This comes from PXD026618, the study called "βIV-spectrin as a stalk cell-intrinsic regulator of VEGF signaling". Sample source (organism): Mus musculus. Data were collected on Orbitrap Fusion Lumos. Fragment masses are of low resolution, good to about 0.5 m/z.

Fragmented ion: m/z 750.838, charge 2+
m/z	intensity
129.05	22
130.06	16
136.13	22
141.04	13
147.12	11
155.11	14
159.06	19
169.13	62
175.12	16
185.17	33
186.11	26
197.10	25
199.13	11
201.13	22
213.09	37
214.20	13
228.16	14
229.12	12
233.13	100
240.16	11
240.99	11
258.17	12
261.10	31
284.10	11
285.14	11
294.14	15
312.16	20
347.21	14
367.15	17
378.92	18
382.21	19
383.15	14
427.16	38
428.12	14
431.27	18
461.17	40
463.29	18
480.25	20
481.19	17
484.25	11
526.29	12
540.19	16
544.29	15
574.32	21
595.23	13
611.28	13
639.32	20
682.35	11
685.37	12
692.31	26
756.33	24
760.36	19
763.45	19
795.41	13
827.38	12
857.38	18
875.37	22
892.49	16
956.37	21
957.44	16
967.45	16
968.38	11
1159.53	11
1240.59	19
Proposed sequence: M(+15.99)LSDYDWINAEK
Assignment confidence: very high
Lower-ranked matches: none
Mods: oxidation on M1; Bond coverage: 8 of 11; Precursor neutral mass: 1499.661 Da; Order not shown by the fragments: M1-L2, S3-D4, A10-E11
Matched peaks: 129.05 y1-H2O, 136.13 imm. Y, 147.12 y1, 159.06 imm. W, 233.13 a2, 261.10 b2, 347.21 y3, 461.17 y4, 463.29 b4, 574.32 y5, 760.36 y6, 857.38 y7-H2O, 875.37 y7, 1240.59 y10